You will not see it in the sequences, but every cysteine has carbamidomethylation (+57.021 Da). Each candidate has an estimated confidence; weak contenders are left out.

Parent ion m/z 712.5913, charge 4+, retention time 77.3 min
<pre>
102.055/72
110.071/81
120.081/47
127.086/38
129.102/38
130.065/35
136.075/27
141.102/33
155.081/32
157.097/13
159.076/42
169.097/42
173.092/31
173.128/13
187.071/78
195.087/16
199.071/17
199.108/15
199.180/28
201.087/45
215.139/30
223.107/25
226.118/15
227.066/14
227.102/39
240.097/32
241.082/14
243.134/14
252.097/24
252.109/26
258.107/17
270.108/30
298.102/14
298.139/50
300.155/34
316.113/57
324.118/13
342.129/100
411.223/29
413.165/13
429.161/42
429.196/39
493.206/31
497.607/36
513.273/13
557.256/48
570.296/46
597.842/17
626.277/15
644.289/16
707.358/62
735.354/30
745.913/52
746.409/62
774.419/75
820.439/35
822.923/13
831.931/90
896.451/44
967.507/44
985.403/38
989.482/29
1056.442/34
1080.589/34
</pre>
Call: IGEEQSPEDAEDGPAELLFIHGGHTAK
Certainty: secure, 99%
Modifications: none
Matched intensity: 89%
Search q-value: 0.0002
Protein: Probable histone-binding protein lin-53 (bma-lin-53, A0A0K0IYK4)
Neutral mass: 2846.336 Da
Ion assignments: 513.273 -> y5, 570.296 -> y6, 707.358 -> y7, 820.439 -> y8, 967.507 -> y9, 1080.589 -> y10, 745.913 -> y14^2, 497.607 -> y14^3, 774.419 -> y15^2, 831.931 -> y16^2, 896.451 -> y17^2, 989.482 -> y19^2, 735.354 -> y21^3, 300.155 -> b3, 429.196 -> b4, 557.256 -> b5, 644.289 -> b6, 985.403 -> b9, 1056.442 -> b10, 129.102 -> y1-H2O, 822.923 -> y16-H2O^2, 626.277 -> b6-H2O, 127.086 -> internal GP-CO, 141.102 -> internal PA-CO, 155.081 -> internal GP, 159.076 -> internal GE-CO, 169.097 -> internal PA, 173.092 -> internal TA, 187.071 -> internal GE, 195.087 -> internal HG, 199.108 -> internal PE-CO, 201.087 -> internal AE, 215.139 -> internal EL-CO, 226.118 -> internal GPA, 227.102 -> internal PE, 240.097 -> internal EQ-H2O, 243.134 -> internal EL, 252.109 -> internal HGG, 258.107 -> internal EQ, 270.108 -> internal DGP, 298.102 -> internal GEE-H2O, 298.139 -> internal PAE, 316.113 -> internal GEE, 324.118 -> internal PED-H2O, 342.129 -> internal PED, 411.223 -> internal PAEL, 413.165 -> internal PEDA, 429.161 -> internal SPED, 102.055 -> immonium E, 110.071 -> immonium H, 120.081 -> immonium F, 746.409 -> y14^2 isotope

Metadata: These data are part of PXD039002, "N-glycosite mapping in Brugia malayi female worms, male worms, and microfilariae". Source species: Brugia malayi. Conditions of this sample: material: whole worms; time: adult female; treatment: PNGase F deglycosylation in 18O water; extract: total tryptic peptides (no enrichment). The digesting enzyme was trypsin. Mass spectrometer Q Exactive, fragmentation HCD.